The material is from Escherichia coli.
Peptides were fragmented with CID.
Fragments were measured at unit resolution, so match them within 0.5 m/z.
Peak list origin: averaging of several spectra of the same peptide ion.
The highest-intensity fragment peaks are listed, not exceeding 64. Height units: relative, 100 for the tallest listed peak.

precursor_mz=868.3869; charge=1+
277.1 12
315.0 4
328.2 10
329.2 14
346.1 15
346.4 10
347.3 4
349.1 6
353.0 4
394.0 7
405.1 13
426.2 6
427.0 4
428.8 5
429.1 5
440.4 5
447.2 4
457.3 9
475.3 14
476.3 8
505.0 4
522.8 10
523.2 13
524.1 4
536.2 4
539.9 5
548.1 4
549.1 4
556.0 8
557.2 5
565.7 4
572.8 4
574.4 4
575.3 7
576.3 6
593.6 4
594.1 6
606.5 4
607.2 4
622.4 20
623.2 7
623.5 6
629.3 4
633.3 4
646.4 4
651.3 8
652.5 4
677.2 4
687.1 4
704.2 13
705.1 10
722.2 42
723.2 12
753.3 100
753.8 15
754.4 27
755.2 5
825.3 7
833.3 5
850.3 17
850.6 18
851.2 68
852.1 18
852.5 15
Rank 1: DMFEQAK (secure, 99%)
Mods: none
Molecular formula: C37H57N9O13S
Calculated mass: 867.3797 Da
Backbone bonds with an ion: 5 of 6
Source protein: ATP-dependent zinc metalloprotease FtsH (ftsH, P0AAI3)
Location: 235-241
Order not fixed by the main ion series: Q5-A6
Labelled peaks:
277.1 12 none
315.0 4 none
328.2 10 y3-H2O
329.2 14 y3-NH3
346.1 15 y3
346.4 10 none
347.3 4 none
349.1 6 none
353.0 4 none
394.0 7 none
405.1 13 none
426.2 6 none
427.0 4 none
428.8 5 none
429.1 5 none
440.4 5 none
447.2 4 none
457.3 9 y4-H2O
475.3 14 y4
476.3 8 none
505.0 4 none
522.8 10 none
523.2 13 b4
524.1 4 b4 iso1
536.2 4 none
539.9 5 none
548.1 4 none
549.1 4 none
556.0 8 none
557.2 5 none
565.7 4 none
572.8 4 none
574.4 4 none
575.3 7 none
576.3 6 none
593.6 4 none
594.1 6 none
606.5 4 none
607.2 4 none
622.4 20 y5
623.2 7 none
623.5 6 none
629.3 4 none
633.3 4 none
646.4 4 none
651.3 8 none
652.5 4 none
677.2 4 none
687.1 4 none
704.2 13 b6-H2O
705.1 10 none
722.2 42 b6
723.2 12 b6 iso1
753.3 100 y6
753.8 15 none
754.4 27 none
755.2 5 none
825.3 7 none
833.3 5 none
850.3 17 precursor-H2O
850.6 18 none
851.2 68 none
852.1 18 none
852.5 15 none